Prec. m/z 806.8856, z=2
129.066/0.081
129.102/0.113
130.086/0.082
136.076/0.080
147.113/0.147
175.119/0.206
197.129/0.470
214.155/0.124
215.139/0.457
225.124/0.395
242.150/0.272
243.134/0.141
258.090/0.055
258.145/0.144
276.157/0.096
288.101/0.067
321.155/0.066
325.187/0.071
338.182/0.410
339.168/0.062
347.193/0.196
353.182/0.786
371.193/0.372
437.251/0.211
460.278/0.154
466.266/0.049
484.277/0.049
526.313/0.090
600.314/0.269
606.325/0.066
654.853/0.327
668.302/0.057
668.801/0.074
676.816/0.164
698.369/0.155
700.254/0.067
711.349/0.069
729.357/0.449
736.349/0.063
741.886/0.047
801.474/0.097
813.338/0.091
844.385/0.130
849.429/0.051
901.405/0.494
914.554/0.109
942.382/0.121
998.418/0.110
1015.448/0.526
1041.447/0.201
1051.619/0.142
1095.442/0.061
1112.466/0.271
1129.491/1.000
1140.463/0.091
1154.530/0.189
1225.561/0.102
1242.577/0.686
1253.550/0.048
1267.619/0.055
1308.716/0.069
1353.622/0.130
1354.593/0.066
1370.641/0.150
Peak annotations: y1 = 175.119 | y2 = 338.182 | y3 = 437.251 | y4 = 600.314 | y5 = 729.357 | y6 = 844.385 | y7 = 901.405 | y8 = 1015.448 | y9 = 1129.491 | y10 = 1242.577 | y11 = 1370.641 | b2 = 243.134 | b3 = 371.193 | b4 = 484.277 | y2-NH3 = 321.155 | y5-H2O = 711.349 | y8-NH3 = 998.418 | y9-NH3 = 1112.466 | y11-H2O^2 = 676.816 | b2-H2O = 225.124 | b3-H2O = 353.182 | b4-H2O = 466.266 | a2 = 215.139 | int. LQ-CO = 214.155 | int. LQ = 242.150 | imm Y = 136.076
ID: ELQLNNGDEYVYR
P(correct): 0.99
Modifications: none | Mass error: +2.3 ppm | Cleavages seen: 11 of 12 | Observed mass: 1611.757 Da | Residues whose order the peaks leave open: E1-L2

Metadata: Protease used: trypsin. Acquired with HCD fragmentation.